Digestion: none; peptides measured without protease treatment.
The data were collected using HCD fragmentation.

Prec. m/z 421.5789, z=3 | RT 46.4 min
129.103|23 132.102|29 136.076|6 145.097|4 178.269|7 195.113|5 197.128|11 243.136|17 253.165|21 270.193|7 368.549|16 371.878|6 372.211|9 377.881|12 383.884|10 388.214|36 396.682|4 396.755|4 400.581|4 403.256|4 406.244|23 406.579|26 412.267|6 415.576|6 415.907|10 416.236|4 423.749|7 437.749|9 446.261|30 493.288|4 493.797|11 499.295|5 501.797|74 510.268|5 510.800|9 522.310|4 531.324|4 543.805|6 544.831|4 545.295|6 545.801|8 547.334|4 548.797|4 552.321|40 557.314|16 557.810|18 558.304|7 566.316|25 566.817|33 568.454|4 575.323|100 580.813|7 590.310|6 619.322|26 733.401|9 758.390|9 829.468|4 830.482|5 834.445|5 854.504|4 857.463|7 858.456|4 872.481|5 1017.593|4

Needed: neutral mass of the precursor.
1261.715 Da = 3 × (m/z − 1.00728).

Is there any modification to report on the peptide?
Nope.

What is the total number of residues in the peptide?
A total of 10 residues.

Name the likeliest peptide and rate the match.
LRYADRVKEL [99%]

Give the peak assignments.
132.10 -> y(1); 136.08 -> imm(Y); 243.14 -> y(2)-H2O; 253.17 -> b(2)-NH3; 270.19 -> b(2); 372.21 -> y(3)-NH3; 383.88 -> y(9)^3+; 388.21 -> b(6)^2+; 415.58 -> precursor-H2O^3+; 415.91 -> precursor-NH3^3+; 437.75 -> b(7)^2+; 493.29 -> b(8)-NH3^2+; 501.80 -> b(8)^2+; 557.31 -> b(9)-H2O^2+; 557.81 -> b(9)-NH3^2+; 566.32 -> b(9)^2+; 566.82 -> b(9)^2+ isotope; 575.32 -> y(9)^2+; 619.32 -> b(5); 758.39 -> b(6)-NH3; 830.48 -> y(7); 857.46 -> b(7)-NH3